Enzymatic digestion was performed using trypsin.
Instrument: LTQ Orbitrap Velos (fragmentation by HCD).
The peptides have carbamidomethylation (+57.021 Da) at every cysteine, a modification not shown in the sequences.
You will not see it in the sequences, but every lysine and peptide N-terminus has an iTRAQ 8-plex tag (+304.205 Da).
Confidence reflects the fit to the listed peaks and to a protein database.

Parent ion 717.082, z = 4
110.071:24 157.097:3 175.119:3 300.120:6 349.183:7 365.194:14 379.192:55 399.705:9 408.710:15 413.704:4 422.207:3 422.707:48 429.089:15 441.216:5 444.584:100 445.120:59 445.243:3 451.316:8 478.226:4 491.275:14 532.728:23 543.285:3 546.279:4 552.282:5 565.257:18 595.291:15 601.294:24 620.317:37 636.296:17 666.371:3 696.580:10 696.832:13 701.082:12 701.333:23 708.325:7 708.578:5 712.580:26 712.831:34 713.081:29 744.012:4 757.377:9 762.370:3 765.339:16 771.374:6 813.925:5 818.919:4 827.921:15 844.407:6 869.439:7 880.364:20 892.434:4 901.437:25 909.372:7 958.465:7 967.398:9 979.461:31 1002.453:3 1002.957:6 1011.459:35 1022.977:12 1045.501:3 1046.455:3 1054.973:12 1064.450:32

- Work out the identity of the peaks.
  175.12 is y1 | 349.18 is y3 | 478.23 is y4 | 565.26 is y5 | 636.30 is y6 | 765.34 is y7 | 880.36 is y8 | 967.40 is y9 | 1064.45 is y10 | 532.73 is y10²⁺ | 1011.46 is y18²⁺ | 1054.97 is y19²⁺ | 491.28 is b2 | 620.32 is b3 | 757.38 is b4 | 379.19 is b4²⁺ | 844.41 is b5 | 422.71 is b5²⁺ | 771.37 is b11²⁺ | 827.92 is b12²⁺ | 552.28 is b12³⁺ | 901.44 is b13²⁺ | 601.29 is b13³⁺ | 744.01 is b17³⁺ | 979.46 is y18-CH4SO²⁺ | 1002.45 is y18-H2O²⁺ | 1022.98 is y19-CH4SO²⁺ | 413.70 is b5-H2O²⁺ | 762.37 is b11-H2O²⁺ | 818.92 is b12-H2O²⁺ | 892.43 is b13-H2O²⁺ | 701.08 is parent-CH4SO⁴⁺ | 712.58 is parent-H2O⁴⁺ | 712.83 is parent-NH3⁴⁺ | 300.12 is internal-PSD | 110.07 is imm. H | 701.33 is parent-CH4SO⁴⁺ isotope | 713.08 is parent-NH3⁴⁺ isotope | 1002.96 is y18-H2O²⁺ isotope

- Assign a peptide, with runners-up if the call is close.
  1. GEEHSPLERDSLM[+15.9949]PSDEASESSR: 99%

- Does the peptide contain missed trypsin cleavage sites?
  Uncut after R9; total 1.

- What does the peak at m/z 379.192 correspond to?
  Assignment for m/z 379.192: b4²⁺, i.e. the first 4 residues (GEEH), charge 2+.

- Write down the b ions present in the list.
  b2, b3, b4, b5, b11, b12, b13 and b17.

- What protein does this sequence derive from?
  Voltage-dependent L-type calcium channel subunit beta-3 (Cacnb3, P54287, Rattus norvegicus), residues 389 to 411.